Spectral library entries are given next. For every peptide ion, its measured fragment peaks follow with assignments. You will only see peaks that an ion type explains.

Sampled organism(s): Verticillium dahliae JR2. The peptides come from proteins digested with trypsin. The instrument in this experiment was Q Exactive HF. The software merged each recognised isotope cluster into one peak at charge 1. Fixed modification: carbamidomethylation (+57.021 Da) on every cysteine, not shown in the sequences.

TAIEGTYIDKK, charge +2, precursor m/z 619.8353
86.097 82 immonium L/I
129.102 27 y1-H2O
130.087 7 y1-NH3
131.082 2 int. GT-CO
136.076 12 immonium Y
145.097 79 a2
147.113 16 y1
157.134 13 int. AI-CO
159.076 2 int. GT
173.092 100 b2
185.128 4 int. AI
215.139 23 int. IE-CO
243.133 21 int. IE
244.131 8 int. DK
257.197 3 y2-H2O
275.208 39 y2
286.175 20 b3
300.157 2 int. IEG
304.129 6 int. GTY-H2O
322.141 2 int. GTY
390.234 18 y3
392.184 4 int. YID
415.220 3 b4
435.221 2 int. GTYI
451.182 2 int. EGTY
503.320 8 y4
666.380 7 y5
767.431 3 y6
806.443 2 y7-H2O
824.453 56 y7
935.486 14 y8-H2O
953.494 50 y8
1066.578 27 y9
Confidence: 99%

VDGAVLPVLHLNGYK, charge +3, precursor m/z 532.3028
110.072 3 immonium H
129.103 14 y1-H2O
130.086 9 y1-NH3
136.076 7 immonium Y
143.118 9 int. AV-CO
147.113 8 y1
169.133 27 int. PV-CO
171.112 2 int. AV
173.056 15 int. DG
183.149 3 int. LP-CO
185.164 15 int. VL-CO
187.108 40 a2
197.129 17 int. PV
211.143 4 int. LP
213.160 4 int. VL
215.103 28 b2
228.134 45 int. LN
244.093 53 int. DGA
251.150 4 int. LH
272.123 21 b3
310.213 9 int. VLP
315.166 12 a4
325.150 9 b4-H2O
343.161 27 b4
365.193 2 int. HLN
367.198 2 y3
447.271 9 int. PVLH
481.241 10 y4
560.353 8 int. PVLHL
594.324 17 y5
731.383 26 y6
844.464 25 y7
943.527 6 y8
1040.587 100 y9
1153.667 5 y10
Confidence: 99%

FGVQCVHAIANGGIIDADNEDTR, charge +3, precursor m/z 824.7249
172.072 5 int. NG
175.119 9 y1
201.124 5 int. ID-CO
205.097 11 b2
228.134 6 int. VQ
229.093 7 int. NGG
229.119 7 int. ID
259.144 5 y2-NH3
276.167 66 y2
300.131 4 int. ANGG
391.192 9 y3
432.225 4 b4
520.234 4 y4
617.254 3 y5-NH3
634.278 36 y5
647.798 2 b13-NH3 2+
691.333 4 b6
749.305 23 y6
800.381 2 a7
820.342 55 y7
828.377 11 b7
871.425 3 a8
899.419 24 b8
918.343 4 y8-NH3
935.368 100 y8
1012.501 21 b9
1030.441 2 y9-H2O
1048.454 82 y9
1083.542 8 b10
1161.540 4 y10
1197.573 9 b11
1218.548 5 y11
1254.609 2 b12
1275.573 5 y12
1294.594 4 b13-NH3
1311.621 33 b13
1389.608 2 y13
1396.707 2 a14
1424.705 10 b14
Confidence: 99%

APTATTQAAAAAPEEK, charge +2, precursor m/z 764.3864
129.103 7 y1-H2O
141.103 22 a2
147.114 5 y1
169.097 22 b2
181.098 4 int. PT-H2O
199.108 9 int. PT
227.103 6 int. PE
252.135 18 b3-H2O
258.145 9 y2-H2O
270.146 27 b3
276.156 29 y2
313.188 5 a4
323.172 8 b4-H2O
341.181 8 b4
356.144 5 int. PEE
372.187 4 int. TQAA
484.242 7 y4-H2O
502.251 100 y4
573.287 26 y5
644.327 16 y6
715.363 4 y7
786.395 16 y8
857.438 20 y9
985.497 5 y10
1086.540 17 y11
Confidence: 99%